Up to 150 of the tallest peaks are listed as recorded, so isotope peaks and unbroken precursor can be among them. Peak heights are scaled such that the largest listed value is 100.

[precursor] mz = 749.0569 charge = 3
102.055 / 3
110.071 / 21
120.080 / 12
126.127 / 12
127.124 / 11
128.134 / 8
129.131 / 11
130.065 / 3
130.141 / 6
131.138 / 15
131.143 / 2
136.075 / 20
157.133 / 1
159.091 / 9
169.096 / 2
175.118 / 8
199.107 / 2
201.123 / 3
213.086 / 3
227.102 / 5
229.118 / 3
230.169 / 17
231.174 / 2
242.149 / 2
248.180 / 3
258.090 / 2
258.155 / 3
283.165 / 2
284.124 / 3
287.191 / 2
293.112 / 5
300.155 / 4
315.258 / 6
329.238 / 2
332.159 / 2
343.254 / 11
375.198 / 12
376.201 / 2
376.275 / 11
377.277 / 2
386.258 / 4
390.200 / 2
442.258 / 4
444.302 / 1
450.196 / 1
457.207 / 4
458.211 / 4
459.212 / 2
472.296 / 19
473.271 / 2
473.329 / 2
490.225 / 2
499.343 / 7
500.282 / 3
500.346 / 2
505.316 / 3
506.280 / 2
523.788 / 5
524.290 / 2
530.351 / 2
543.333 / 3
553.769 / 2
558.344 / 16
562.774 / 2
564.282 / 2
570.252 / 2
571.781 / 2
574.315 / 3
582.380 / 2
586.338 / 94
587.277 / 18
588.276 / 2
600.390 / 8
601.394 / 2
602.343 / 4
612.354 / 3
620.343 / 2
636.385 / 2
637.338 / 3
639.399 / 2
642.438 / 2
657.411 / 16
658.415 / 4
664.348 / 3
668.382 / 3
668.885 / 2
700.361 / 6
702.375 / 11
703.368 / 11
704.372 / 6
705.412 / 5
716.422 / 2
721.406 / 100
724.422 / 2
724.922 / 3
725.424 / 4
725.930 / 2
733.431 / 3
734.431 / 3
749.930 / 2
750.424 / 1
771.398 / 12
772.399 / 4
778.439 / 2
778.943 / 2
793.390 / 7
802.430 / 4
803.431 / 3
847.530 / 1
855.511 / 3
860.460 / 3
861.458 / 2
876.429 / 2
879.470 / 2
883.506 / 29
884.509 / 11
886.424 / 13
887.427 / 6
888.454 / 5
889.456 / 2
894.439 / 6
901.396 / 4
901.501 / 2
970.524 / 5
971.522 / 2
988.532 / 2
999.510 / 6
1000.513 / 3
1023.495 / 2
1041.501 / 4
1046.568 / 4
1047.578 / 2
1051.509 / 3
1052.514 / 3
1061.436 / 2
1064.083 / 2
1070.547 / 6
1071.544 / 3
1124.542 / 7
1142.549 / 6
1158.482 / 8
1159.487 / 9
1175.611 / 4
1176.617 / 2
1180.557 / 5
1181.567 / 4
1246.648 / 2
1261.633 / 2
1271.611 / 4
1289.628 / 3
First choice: (+229.16)-GVLTGPEYEALDALPDAER
Match probability: 99%
Molecular formula: C96[13C]4H158N23[15N]O34 | Calculated mass: 2244.1477 Da | Error: +0.5 ppm | Intensity explained: 36% | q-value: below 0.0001 | Protein's organism: Felis catus | Measured neutral mass: 2244.149 Da | Residues whose order the peaks leave open: P6-E7, A17-E18
Peak assignments:
* 102.055 = immonium E
* 126.127 = tag reporter
* 127.124 = tag reporter
* 128.134 = tag reporter
* 129.131 = tag reporter
* 130.141 = tag reporter
* 131.138 = tag reporter
* 131.143 = tag reporter
* 136.075 = immonium Y
* 175.118 = y1
* 230.169 = tag ion
* 231.174 = tag ion isotope
* 284.124 = int GPE
* 287.191 = b1
* 300.155 = int ALD
* 375.198 = y3
* 376.201 = y3 isotope
* 386.258 = b2
* 490.225 = y4
* 499.343 = b3
* 500.346 = b3 isotope
* 570.252 = y5-NH3
* 582.380 = b4-H2O
* 587.277 = y5
* 588.276 = y5 isotope
* 600.390 = b4
* 601.394 = b4 isotope
* 639.399 = b5-H2O
* 657.411 = b5
* 658.415 = b5 isotope
* 700.361 = y6
* 771.398 = y7
* 772.399 = y7 isotope
* 855.511 = a7
* 883.506 = b7
* 884.509 = b7 isotope
* 886.424 = y8
* 887.427 = y8 isotope
* 999.510 = y9
* 1000.513 = y9 isotope
* 1046.568 = b8
* 1047.578 = b8 isotope
* 1070.547 = y10
* 1071.544 = y10 isotope
* 1175.611 = b9
* 1176.617 = b9 isotope
* 1246.648 = b10

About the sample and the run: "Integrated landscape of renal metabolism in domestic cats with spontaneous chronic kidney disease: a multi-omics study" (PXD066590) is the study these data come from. The sample is from Felis catus. Proteins were digested with trypsin. Spectra from Orbitrap Fusion Lumos.